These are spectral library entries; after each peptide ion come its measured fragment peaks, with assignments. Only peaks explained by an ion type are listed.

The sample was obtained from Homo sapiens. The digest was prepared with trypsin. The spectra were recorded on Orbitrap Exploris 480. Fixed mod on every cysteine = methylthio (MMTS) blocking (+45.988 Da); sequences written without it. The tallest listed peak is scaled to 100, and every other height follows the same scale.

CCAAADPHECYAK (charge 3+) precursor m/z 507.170
110.071 7 imm. H
122.009 21 a1
130.085 13 y1-NH3
136.075 8 imm. Y
147.112 16 y1
221.042 7 internal CA
235.119 20 internal PH
258.109 7 internal AAD
271.006 33 a2
299.000 15 b2
364.161 5 internal PHE
370.039 7 b3
398.660 39 y6²⁺
438.180 7 y7-H2O²⁺
447.186 100 y7²⁺
504.700 5 y8²⁺
513.157 6 internal PHEC
530.208 9 y4
540.218 8 y9²⁺
575.737 13 y10²⁺
611.258 8 y11²⁺
676.217 7 internal PHECY
747.259 14 internal PHECYA
796.310 25 y6
893.365 48 y7
1008.396 8 y8
1079.427 6 y9
Certainty: 99%

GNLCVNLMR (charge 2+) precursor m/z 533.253
144.076 3 a2
155.045 14 b2-NH3
172.071 47 b2
175.119 10 y1
257.162 4 a3
268.128 4 b3-NH3
285.156 10 b3
306.160 7 y2
632.354 62 y5
781.351 100 y6
894.435 31 y7
Certainty: 99%

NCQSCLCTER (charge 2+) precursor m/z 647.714
101.069 23 imm. Q
236.051 20 a2
264.047 17 b2
392.107 10 b3
507.185 12 y8-H2O²⁺
554.200 36 y4
667.296 27 y5
816.284 31 y6
903.312 100 y7
1014.352 16 y8-NH3
1031.376 45 y8
Certainty: 99%